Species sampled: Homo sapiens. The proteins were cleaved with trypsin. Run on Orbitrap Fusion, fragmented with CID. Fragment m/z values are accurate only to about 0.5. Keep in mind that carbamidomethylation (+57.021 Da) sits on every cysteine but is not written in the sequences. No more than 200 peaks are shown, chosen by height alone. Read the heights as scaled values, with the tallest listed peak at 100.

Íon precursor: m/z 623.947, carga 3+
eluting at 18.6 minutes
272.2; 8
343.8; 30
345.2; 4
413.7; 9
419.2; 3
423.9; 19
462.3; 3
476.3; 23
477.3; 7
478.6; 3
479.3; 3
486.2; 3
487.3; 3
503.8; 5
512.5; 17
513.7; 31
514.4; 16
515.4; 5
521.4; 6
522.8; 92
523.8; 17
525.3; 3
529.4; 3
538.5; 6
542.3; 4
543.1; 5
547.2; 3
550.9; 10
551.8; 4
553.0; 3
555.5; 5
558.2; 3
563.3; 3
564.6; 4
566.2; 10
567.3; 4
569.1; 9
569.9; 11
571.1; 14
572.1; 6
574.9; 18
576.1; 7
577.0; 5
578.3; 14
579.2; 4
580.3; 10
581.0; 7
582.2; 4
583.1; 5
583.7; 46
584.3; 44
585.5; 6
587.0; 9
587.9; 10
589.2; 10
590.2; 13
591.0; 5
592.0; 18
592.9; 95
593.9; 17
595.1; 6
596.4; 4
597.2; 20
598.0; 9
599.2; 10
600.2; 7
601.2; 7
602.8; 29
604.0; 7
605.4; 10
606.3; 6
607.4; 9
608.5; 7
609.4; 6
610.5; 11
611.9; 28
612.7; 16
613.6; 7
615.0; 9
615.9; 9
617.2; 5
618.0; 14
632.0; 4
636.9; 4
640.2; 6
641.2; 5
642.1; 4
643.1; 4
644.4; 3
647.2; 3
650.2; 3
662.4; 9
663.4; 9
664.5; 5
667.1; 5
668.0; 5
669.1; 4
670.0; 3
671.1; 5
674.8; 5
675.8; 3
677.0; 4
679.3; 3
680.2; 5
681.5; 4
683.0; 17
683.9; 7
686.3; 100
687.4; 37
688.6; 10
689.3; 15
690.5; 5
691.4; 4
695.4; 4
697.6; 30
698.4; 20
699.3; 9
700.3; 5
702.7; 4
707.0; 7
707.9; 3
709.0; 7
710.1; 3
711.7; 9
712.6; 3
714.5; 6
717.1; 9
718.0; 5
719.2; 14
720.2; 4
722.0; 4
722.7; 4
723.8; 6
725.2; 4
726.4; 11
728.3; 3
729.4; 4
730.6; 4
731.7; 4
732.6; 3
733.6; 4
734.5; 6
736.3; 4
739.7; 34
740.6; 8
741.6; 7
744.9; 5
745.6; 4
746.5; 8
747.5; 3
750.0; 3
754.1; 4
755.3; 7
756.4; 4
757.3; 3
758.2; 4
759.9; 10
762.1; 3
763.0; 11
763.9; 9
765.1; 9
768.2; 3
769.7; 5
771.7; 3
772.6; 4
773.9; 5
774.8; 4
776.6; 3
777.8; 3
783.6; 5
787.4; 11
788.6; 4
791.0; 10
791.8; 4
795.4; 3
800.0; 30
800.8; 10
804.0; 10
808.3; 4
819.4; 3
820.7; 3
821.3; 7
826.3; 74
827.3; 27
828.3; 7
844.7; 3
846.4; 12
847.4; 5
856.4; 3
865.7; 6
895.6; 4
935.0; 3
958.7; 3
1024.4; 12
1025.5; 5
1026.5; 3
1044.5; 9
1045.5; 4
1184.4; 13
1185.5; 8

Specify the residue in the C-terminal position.
It is arginine (R).

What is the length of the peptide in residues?
Residues: 16.

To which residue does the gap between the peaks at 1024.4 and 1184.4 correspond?
Peak-to-peak difference 160.0; matches cysteine (C) with carbamidomethylation, residue mass 160.0.

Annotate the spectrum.
272.2 = y2, 419.2 = y3, 476.3 = y4, 589.2 = y5, 686.3 = y6, 343.8 = y6++, 846.4 = y7, 423.9 = y7++, 1044.5 = y9, 522.8 = y9++, 569.1 = b5, 826.3 = b7, 413.7 = b7++, 1024.4 = b9, 1184.4 = b10, 592.9 = b10++, 697.6 = b12++, 726.4 = b13++, 800.0 = b14++, 583.7 = b10-H2O++, 618.0 = precursor-H2O+++, 477.3 = y4 M+1, 687.4 = y6 M+1, 827.3 = b7 M+1, 847.4 = y7 M+1, 1025.5 = b9 M+1, 1045.5 = y9 M+1, 1185.5 = b10 M+1

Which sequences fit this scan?
HSQTDQEPTCPLGM[Oxidation]PR
ID confidence: fairly confident, 95%

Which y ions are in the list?
y2, y3, y4, y5, y6, y7 and y9.

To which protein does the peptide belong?
Collagen alpha-4(IV) chain (COL4A4, P53420), residues 1471 to 1486.

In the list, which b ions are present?
b5, b7, b9, b10, b12, b13 and b14.

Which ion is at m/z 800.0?
m/z 800.0 is labelled b14++, which refers to the first 14 residues (HSQTDQEPTCPLGM), charge 2+.